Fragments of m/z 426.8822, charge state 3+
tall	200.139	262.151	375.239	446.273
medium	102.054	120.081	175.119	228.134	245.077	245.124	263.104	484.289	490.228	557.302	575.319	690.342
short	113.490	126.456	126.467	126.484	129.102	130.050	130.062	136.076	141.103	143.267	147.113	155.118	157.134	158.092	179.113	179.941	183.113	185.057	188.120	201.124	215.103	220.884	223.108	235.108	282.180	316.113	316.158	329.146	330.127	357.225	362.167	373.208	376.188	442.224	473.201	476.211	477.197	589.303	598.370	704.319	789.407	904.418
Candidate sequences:
- NLFDVDEAISR (prob. 99%)
Modifications: none; Elemental formula: C55H87N15O20; Calculated monoisotopic mass: 1277.6252 Da; Error: -0.3 ppm; Share of listed intensity explained: 86%; Bonds covered: 8 of 10; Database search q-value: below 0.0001; Protein's organism: Sordaria macrospora
Explained peaks: y2 = 262.151, y3 = 375.239, y4 = 446.273, a2 = 200.139, immonium F = 120.081, y1 = 175.119, y5 = 575.319, b2 = 228.134, immonium E = 102.054, y6 = 690.342, y2-NH3 = 245.124, int FD = 263.104, b4 = 490.228, int DE = 245.077, y5-H2O = 557.302, y7 = 789.407, int FD-CO = 235.108, y1-NH3 = 158.092, int FDVD = 477.197, b4-NH3 = 473.201, int IS-H2O = 183.113, b8 = 904.418, int DEA = 316.113, b6 = 704.319, b5 = 589.303, int IS = 201.124, y3-H2O = 357.225, int LFD = 376.188, int DVD = 330.127, y3^2 = 188.120, y3-H2O^2 = 179.113, int DV = 215.103

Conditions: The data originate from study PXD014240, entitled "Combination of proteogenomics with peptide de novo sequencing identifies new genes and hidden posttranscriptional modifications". Sample organism: Sordaria macrospora. Protease used: trypsin.